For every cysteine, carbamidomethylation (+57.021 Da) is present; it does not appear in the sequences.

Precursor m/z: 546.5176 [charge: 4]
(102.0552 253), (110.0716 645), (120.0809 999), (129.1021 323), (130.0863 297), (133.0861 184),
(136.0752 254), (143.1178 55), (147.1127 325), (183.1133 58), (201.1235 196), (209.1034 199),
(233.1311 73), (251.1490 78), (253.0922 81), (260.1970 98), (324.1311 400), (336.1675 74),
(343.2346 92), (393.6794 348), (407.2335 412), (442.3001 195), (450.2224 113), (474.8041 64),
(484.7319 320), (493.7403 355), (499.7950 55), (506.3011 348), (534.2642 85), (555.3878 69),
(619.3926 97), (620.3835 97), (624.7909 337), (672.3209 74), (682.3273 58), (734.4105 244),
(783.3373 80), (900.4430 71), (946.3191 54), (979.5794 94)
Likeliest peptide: HADPLHDLSFDNSDLVM[+15.9949]LK [99%]
Molecular formula: C95H147N25O32S | Share of listed intensity explained: 82% | Species: Homo sapiens | Observed mass: 2182.041 Da | Stretches of unproven order: H1-A2, P4-L5, F10-D11, N12-S13
Peak identities:
Imm-H 110.07
Imm-F 120.08
y_1-H2O 129.10
y_1-NH3 130.09
y_1 147.11
int(LS-H2O) 183.11
int(LS) 201.12
b_2 209.10
int(LH) 251.15
int(HD) 253.09
y_2 260.20
b_3 324.13
b_6^2 336.17
y_3-CH4SO 343.23
b_7^2 393.68
y_3 407.23
y_4-CH4SO 442.30
b_8^2 450.22
b_9-H2O^2 484.73
b_9^2 493.74
y_4 506.30
b_5 534.26
y_5-CH4SO 555.39
y_5 619.39
b_11^2 624.79
y_6 734.41

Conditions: Taxonomy: Homo sapiens. The sample: method: Q Exactive, LC-MS/MS. Digested with trypsin. Which fragmentation method? HCD.